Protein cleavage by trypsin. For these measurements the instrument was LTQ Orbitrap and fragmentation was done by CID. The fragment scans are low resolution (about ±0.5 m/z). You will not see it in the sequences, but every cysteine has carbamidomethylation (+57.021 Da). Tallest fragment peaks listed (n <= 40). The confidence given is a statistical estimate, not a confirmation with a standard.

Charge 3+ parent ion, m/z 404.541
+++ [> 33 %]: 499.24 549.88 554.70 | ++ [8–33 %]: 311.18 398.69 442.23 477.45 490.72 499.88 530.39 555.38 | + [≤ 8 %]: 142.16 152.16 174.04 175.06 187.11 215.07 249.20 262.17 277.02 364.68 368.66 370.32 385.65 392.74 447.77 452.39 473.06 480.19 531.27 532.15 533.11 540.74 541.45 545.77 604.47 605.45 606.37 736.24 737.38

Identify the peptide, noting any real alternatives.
{"LTNFDSMKAGK": "99%"}

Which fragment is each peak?
b2 215.07, y6²⁺ or b3-H2O 311.18, y7²⁺ 368.66, p-H2O³⁺ 398.69, y8²⁺ 442.23, y9-NH3²⁺ or y9-H2O²⁺ 490.72, y9²⁺ 499.24, y10-H2O²⁺ 540.74, y10²⁺ 549.88, y7 736.24, y7+i 737.38

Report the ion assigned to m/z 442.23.
That peak, m/z 442.23, is y8²⁺: the last 8 residues (FDSMKAGK), charge 2+.

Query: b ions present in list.
b2.

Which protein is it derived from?
Prophage P1 protein 2, mitogenic factor, cell surface lipoprotein (lp_0625, F9UL89), residues 101 to 111.